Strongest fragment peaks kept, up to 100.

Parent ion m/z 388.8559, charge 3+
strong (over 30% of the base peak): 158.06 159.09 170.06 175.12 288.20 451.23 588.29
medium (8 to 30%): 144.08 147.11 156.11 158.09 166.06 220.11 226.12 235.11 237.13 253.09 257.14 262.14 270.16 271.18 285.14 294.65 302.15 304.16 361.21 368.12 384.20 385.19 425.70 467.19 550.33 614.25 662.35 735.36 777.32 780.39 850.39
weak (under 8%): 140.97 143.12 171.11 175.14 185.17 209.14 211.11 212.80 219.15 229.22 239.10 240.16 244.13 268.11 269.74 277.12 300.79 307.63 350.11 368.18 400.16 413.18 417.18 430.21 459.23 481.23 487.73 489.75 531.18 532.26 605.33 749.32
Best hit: WKDFHFER
ID confidence: probable, 90%
Modified residues: none
Molecular formula: C56H73N15O13
Calculated mass: 1163.5512 Da
Mass error: -4.6 ppm
Explained intensity: 38%
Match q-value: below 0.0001
From protein: RNA helicase (Rig1, A0A8I6GKW7)
Protein positions: 909-916
Organism: Rattus norvegicus
Order not fixed by the main ion series: none
Fragment matches:
* 175.12 = y1
* 159.09 = imm. W
* 451.23 = y3
* 588.29 = y4
* 735.36 = y5
* 850.39 = y6
* 294.65 = y4(2+)
* 158.09 = b2(2+)
* 304.16 = y2
* 226.12 = y3(2+)
* 425.70 = y6(2+)
* 368.18 = y5(2+)
* 400.16 = internal DFH
* 413.18 = b3-NH3
* 489.75 = y7(2+)
* 417.18 = y6-NH3(2+)
* 481.23 = y7-NH3(2+)
* 430.21 = b3

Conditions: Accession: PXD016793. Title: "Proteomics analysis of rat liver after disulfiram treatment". Material from Rattus norvegicus was analysed. Sample details: strain: Sprague-Dawley; material: liver; treatment: none (standard diet alone); dose: 0 mg/kg body weight; medium: standard diet; time: 12 weeks. Protease used: trypsin. Spectra from Q Exactive, fragmentation method HCD.